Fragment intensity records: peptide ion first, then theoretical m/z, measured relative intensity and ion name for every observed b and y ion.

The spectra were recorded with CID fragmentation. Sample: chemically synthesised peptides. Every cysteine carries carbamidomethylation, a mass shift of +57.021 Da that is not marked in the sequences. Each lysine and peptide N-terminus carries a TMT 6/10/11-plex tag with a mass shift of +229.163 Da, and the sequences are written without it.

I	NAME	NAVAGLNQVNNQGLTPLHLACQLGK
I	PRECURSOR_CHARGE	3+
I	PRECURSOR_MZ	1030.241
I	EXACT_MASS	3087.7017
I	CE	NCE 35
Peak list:
MZ 344.213 INT 8 = b1
MZ 376.276 INT 16 = y1
MZ 415.250 INT 16 = b2
MZ 433.297 INT 22 = y2
MZ 514.319 INT 33 = b3
MZ 546.381 INT 16 = y3
MZ 578.329 INT 20 = y8(2+)
MZ 585.356 INT 27 = b4
MZ 634.871 INT 6 = y9(2+)
MZ 642.377 INT 16 = b5
MZ 674.440 INT 12 = y4
MZ 683.397 INT 43 = y10(2+)
MZ 733.921 INT 18 = y11(2+)
MZ 755.461 INT 49 = b6
MZ 790.463 INT 4 = y12(2+)
MZ 818.974 INT 14 = y13(2+)
MZ 834.471 INT 31 = y5
MZ 869.504 INT 20 = b7
MZ 883.003 INT 10 = y14(2+)
MZ 905.508 INT 73 = y6
MZ 940.025 INT 33 = y15(2+)
MZ 997.563 INT 71 = b8
MZ 1018.592 INT 51 = y7
MZ 1036.066 INT 14 = b18(2+)
MZ 1046.580 INT 6 = y17(2+)
MZ 1092.608 INT 24 = b19(2+)
MZ 1096.631 INT 27 = b9
MZ 1110.610 INT 2 = y18(2+)
MZ 1128.127 INT 22 = b20(2+)
MZ 1155.651 INT 29 = y8
MZ 1167.631 INT 12 = y19(2+)
MZ 1208.142 INT 6 = b21(2+)
MZ 1210.674 INT 22 = b10
MZ 1252.684 INT 22 = y21(2+)
MZ 1268.735 INT 6 = y9
MZ 1272.171 INT 14 = b22(2+)
MZ 1288.202 INT 24 = y22(2+)
MZ 1324.717 INT 12 = b11
MZ 1328.713 INT 22 = b23(2+)
MZ 1337.737 INT 12 = y23(2+)
MZ 1357.224 INT 12 = b24(2+)
MZ 1365.787 INT 100 = y10
MZ 1373.255 INT 12 = y24(2+)
MZ 1452.776 INT 12 = b12
MZ 1466.835 INT 43 = y11
MZ 1509.797 INT 2 = b13
MZ 1579.919 INT 4 = y12
MZ 1622.881 INT 16 = b14
MZ 1636.941 INT 10 = y13
MZ 1723.929 INT 20 = b15
MZ 1879.042 INT 2 = y15
MZ 1934.066 INT 6 = b17

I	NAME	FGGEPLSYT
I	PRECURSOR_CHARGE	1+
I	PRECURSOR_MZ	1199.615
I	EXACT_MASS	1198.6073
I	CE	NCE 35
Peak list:
MZ 377.239 INT 5 = b1
MZ 434.260 INT 8 = b2
MZ 491.282 INT 13 = b3
MZ 580.298 INT 6 = y5
MZ 620.324 INT 100 = b4
MZ 709.340 INT 1 = y6
MZ 717.377 INT 15 = b5
MZ 823.383 INT 2 = y8
MZ 830.461 INT 45 = b6
MZ 917.493 INT 51 = b7
MZ 1080.556 INT 89 = b8

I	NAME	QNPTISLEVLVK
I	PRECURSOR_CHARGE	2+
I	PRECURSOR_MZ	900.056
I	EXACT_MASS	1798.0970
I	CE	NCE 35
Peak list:
MZ 358.229 INT 20 = b1
MZ 376.276 INT 100 = y1
MZ 465.315 INT 1 = y6(2+)
MZ 472.272 INT 31 = b2
MZ 475.344 INT 46 = y2
MZ 508.831 INT 2 = y7(2+)
MZ 565.373 INT 3 = y8(2+)
MZ 569.324 INT 10 = b3
MZ 588.428 INT 24 = y3
MZ 615.897 INT 6 = y9(2+)
MZ 664.424 INT 2 = y10(2+)
MZ 670.372 INT 69 = b4
MZ 687.497 INT 82 = y4
MZ 721.445 INT 3 = y11(2+)
MZ 783.456 INT 35 = b5
MZ 816.539 INT 24 = y5
MZ 870.488 INT 23 = b6
MZ 929.623 INT 13 = y6
MZ 983.572 INT 20 = b7
MZ 1016.655 INT 49 = y7
MZ 1112.615 INT 81 = b8
MZ 1129.739 INT 10 = y8
MZ 1211.683 INT 28 = b9
MZ 1230.787 INT 5 = y9
MZ 1324.767 INT 27 = b10
MZ 1327.840 INT 47 = y10
MZ 1423.836 INT 30 = b11
MZ 1441.883 INT 23 = y11

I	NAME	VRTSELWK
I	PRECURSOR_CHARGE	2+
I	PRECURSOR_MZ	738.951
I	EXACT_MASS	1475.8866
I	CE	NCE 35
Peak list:
MZ 329.239 INT 8 = b1
MZ 376.276 INT 76 = y1
MZ 401.735 INT 4 = b5(2+)
MZ 458.277 INT 3 = b6(2+)
MZ 485.340 INT 23 = b2
MZ 551.316 INT 7 = b7(2+)
MZ 562.355 INT 49 = y2
MZ 574.835 INT 15 = y7(2+)
MZ 586.387 INT 7 = b3
MZ 673.419 INT 11 = b4
MZ 675.439 INT 100 = y3
MZ 802.462 INT 72 = b5
MZ 804.482 INT 7 = y4
MZ 891.514 INT 21 = y5
MZ 915.546 INT 27 = b6
MZ 992.561 INT 37 = y6
MZ 1101.625 INT 54 = b7
MZ 1148.662 INT 4 = y7

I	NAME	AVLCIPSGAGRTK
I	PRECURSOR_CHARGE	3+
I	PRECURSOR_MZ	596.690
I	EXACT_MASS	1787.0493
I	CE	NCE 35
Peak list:
MZ 188.642 INT 3 = y1(2+)
MZ 301.207 INT 41 = b1
MZ 317.216 INT 1 = y3(2+)
MZ 345.727 INT 2 = y4(2+)
MZ 376.276 INT 22 = y1
MZ 381.245 INT 2 = y5(2+)
MZ 400.276 INT 45 = b2
MZ 409.756 INT 8 = y6(2+)
MZ 453.272 INT 3 = y7(2+)
MZ 477.323 INT 39 = y2
MZ 501.798 INT 64 = y8(2+)
MZ 513.360 INT 42 = b3
MZ 558.340 INT 24 = y9(2+)
MZ 633.424 INT 1 = y3
MZ 638.356 INT 33 = y10(2+)
MZ 656.374 INT 30 = b11(2+)
MZ 673.390 INT 100 = b4
MZ 690.446 INT 5 = y4
MZ 694.898 INT 53 = y11(2+)
MZ 706.898 INT 8 = b12(2+)
MZ 744.432 INT 57 = y12(2+)
MZ 761.483 INT 3 = y5
MZ 786.474 INT 64 = b5
MZ 818.505 INT 40 = y6
MZ 905.537 INT 6 = y7
MZ 970.559 INT 3 = b7
MZ 1002.589 INT 66 = y8
MZ 1027.581 INT 2 = b8
MZ 1098.618 INT 2 = b9
MZ 1115.673 INT 5 = y9
MZ 1155.639 INT 1 = b10
MZ 1275.704 INT 4 = y10
MZ 1388.788 INT 1 = y11

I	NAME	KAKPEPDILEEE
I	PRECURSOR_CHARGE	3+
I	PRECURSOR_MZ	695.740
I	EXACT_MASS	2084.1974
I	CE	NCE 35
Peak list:
MZ 277.103 INT 2 = y2
MZ 294.218 INT 4 = b1(2+)
MZ 406.146 INT 2 = y3
MZ 508.365 INT 19 = b3(2+)
MZ 519.230 INT 2 = y4
MZ 556.892 INT 5 = b4(2+)
MZ 587.428 INT 14 = b1
MZ 621.413 INT 53 = b5(2+)
MZ 632.314 INT 5 = y5
MZ 669.939 INT 2 = b6(2+)
MZ 727.453 INT 86 = b7(2+)
MZ 783.995 INT 65 = b8(2+)
MZ 840.537 INT 77 = b9(2+)
MZ 844.393 INT 11 = y7
MZ 905.058 INT 100 = b10(2+)
MZ 969.579 INT 21 = b11(2+)
MZ 1015.723 INT 2 = b3
MZ 1070.489 INT 4 = y9